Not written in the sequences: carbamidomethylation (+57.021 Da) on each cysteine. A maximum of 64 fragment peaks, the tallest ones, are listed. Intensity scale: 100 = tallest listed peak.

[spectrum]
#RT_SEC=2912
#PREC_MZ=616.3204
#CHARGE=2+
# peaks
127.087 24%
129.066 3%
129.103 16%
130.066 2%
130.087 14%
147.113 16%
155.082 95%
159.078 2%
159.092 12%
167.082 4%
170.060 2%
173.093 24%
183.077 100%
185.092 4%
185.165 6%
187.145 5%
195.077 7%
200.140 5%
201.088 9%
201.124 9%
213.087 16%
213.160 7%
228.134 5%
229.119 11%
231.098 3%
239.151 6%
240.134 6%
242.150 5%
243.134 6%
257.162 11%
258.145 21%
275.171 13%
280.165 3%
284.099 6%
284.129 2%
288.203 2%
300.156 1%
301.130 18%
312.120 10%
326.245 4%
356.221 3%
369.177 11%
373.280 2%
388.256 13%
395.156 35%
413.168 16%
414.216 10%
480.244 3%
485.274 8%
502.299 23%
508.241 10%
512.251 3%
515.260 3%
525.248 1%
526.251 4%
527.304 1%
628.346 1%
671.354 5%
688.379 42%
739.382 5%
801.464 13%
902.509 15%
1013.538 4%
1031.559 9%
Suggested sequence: [Acetyl]-SAETLWNIQK
Assignment confidence: 0.99
PTMs: acetylation on the N-terminus | Chemical formula: C55H86N14O18 | Intensity explained: 61% | Cleavages seen: 8 of 9 | From protein: L-lactate dehydrogenase C chain (LDHC, P07864) | Measured neutral mass: 1230.626 Da | Order taken from the database: S1-A2
Peak identities: y1-H2O = 129.103, y1-NH3 = 130.087, y1 = 147.113, imm W = 159.092, a2 = 173.093, b2-H2O = 183.077, internal-NI-CO = 200.140, b2 = 201.088, internal-ET-H2O = 213.087, internal-NI = 228.134, internal-ET = 231.098, internal-IQ = 242.150, y2-H2O = 257.162, y2-NH3 = 258.145, y2 = 275.171, internal-WN = 301.130, b3-H2O = 312.120, y3 = 388.256, b4-H2O = 413.168, internal-LWN = 414.216, y4-NH3 = 485.274, y4 = 502.299, internal-TLWN = 515.260, b5-H2O = 526.251, y5-NH3 = 671.354, y5 = 688.379, y6 = 801.464, y7 = 902.509, y8-H2O = 1013.538, y8 = 1031.559

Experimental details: Organism(s): Homo sapiens. Digestion of the proteins employed trypsin. The spectra were recorded with HCD fragmentation.